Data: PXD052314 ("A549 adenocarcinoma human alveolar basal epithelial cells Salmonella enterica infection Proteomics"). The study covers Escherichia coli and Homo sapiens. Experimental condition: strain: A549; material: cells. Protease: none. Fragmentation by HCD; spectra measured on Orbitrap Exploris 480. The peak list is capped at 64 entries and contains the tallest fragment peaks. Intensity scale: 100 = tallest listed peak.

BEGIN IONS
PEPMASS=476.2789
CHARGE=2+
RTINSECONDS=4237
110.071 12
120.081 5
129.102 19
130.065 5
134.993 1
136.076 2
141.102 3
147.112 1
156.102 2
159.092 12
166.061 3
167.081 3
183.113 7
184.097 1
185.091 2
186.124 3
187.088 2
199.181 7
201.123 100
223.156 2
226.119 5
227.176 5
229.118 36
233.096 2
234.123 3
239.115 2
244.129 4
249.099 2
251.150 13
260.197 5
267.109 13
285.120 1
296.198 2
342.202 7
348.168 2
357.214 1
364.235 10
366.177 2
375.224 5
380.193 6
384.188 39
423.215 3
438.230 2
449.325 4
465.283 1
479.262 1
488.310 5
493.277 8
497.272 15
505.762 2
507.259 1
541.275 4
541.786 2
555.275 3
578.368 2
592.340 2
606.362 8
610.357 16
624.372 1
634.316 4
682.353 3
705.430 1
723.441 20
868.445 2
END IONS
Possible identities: {"DLLLIHEV": 0.99}
Modifications: none | Formula: C44H74N10O13 | Theoretical neutral mass: 950.5437 Da | Precursor mass error: -0.5 ppm | Intensity explained: 68% | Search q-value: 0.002 | Protein match: Glutathione S-transferase P (GSTP1, P09211) | Taxon: Homo sapiens | Precursor neutral mass: 950.543 Da
Assignments: 384.188 -> y3, 497.272 -> y4, 610.357 -> y5, 723.441 -> y6, 229.118 -> b2, 342.202 -> b3, 705.430 -> b6, 366.177 -> y3-H2O, 479.262 -> y4-H2O, 592.340 -> y5-H2O, 201.123 -> a2, 199.181 -> int LL-CO, 223.156 -> int IH-CO, 227.176 -> int LL, 239.115 -> int HE-CO, 249.099 -> int HE-H2O, 251.150 -> int IH, 267.109 -> int HE, 364.235 -> int LIH, 380.193 -> int IHE, 493.277 -> int LIHE, 110.071 -> immonium H